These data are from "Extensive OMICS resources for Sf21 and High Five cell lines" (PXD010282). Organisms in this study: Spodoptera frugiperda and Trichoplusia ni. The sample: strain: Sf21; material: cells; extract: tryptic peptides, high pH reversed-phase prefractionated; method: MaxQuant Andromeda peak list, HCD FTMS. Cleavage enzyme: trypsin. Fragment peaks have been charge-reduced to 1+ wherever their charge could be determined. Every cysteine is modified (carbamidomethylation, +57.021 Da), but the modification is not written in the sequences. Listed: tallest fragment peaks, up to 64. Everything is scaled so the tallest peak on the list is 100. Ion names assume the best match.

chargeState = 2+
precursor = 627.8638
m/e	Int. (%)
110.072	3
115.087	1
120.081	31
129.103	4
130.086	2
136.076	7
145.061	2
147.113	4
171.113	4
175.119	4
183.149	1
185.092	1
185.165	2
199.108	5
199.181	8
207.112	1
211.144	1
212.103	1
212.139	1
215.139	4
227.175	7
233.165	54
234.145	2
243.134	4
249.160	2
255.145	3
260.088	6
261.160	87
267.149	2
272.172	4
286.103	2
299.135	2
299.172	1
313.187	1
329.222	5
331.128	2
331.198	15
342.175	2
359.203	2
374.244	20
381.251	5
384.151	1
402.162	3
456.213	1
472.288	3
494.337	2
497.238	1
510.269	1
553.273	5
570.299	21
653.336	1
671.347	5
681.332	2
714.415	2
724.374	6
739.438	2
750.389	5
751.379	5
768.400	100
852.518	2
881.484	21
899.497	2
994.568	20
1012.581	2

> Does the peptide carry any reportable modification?
The answer is no.

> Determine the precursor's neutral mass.
Mass (neutral) 1253.713 Da, computed as (m/z − 1.00728) × 2.

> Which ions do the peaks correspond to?
175.119: y1 +R
272.172: y2 +P
359.203: y3 +S
570.299: y5 +PN
671.347: y6 +T
768.400: y7 +P
881.484: y8 +L
994.568: y9 +I
261.160: b2 +FI
374.244: b3 +I
255.145: y2-NH3
342.175: y3-NH3
553.273: y5-NH3
653.336: y6-H2O
750.389: y7-H2O
751.379: y7-NH3
233.165: a2
171.113: int. PT-CO
183.149: int. LP-CO
185.092: int. SP
199.108: int. PT
199.181: int. II-CO
211.144: int. LP
212.103: int. PN
227.175: int. II
299.135: int. PNS
497.238: int. PTPNS
120.081: imm(F)

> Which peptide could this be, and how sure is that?
#1 FIILPTPNSPR - 99%